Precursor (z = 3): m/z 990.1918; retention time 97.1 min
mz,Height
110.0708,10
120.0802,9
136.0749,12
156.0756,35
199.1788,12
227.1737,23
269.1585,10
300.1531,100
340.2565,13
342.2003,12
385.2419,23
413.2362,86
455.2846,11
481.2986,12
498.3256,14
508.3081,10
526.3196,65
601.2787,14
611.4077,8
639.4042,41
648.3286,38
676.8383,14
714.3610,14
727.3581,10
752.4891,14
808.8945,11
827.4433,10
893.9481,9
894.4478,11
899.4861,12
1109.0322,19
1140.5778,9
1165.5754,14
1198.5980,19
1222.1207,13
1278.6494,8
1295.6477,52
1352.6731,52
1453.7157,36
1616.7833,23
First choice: ADLLILLSDVEGLYTGPPSDSTSK(gg)LIH (99%)
Theoretical neutral mass: 2967.5441 Da
Intensity explained: 93%
Bond coverage: 14 of 26
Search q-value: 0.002
Measured neutral mass: 2967.554 Da
Labelled peaks: 110.0708 Imm-H | 136.0749 Imm-Y | 156.0756 y(1)+ | 199.1788 internal LL-CO | 227.1737 internal LL | 269.1585 y(2)+ | 300.1531 b(3)+ | 340.2565 internal LLI | 342.2003 internal DLL | 385.2419 a(4)+ | 413.2362 b(4)+ | 455.2846 internal DLLI | 498.3256 a(5)+ | 508.3081 b(5)-H2O+ | 526.3196 b(5)+ | 611.4077 a(6)+ | 639.4042 b(6)+ | 648.3286 y(11)++ | 676.8383 y(12)++ | 727.3581 y(13)++ | 752.4891 b(7)+ | 808.8945 y(14)++ | 893.9481 y(16)++ | 894.4478 y(16)++ M+1 | 899.4861 y(7)+ | 1109.0322 y(20)++ | 1165.5754 y(21)++ | 1198.5980 y(10)+ | 1222.1207 y(22)++ | 1278.6494 y(23)++ | 1295.6477 y(11)+ | 1352.6731 y(12)+ | 1453.7157 y(13)+ | 1616.7833 y(14)+

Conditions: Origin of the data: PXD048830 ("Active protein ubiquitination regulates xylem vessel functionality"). Organism of origin: Arabidopsis thaliana. Experimental condition: material: seedling; treatment: dexamethasone (DEX); dose: 10 uM; time: 6 h; medium: Murashige and Skoog medium; extract: ubiquitin remnant (K-ε-GG) peptide immunoprecipitation. Digestion of the proteins employed trypsin. The spectra come from Q Exactive Plus, and fragmentation was by HCD.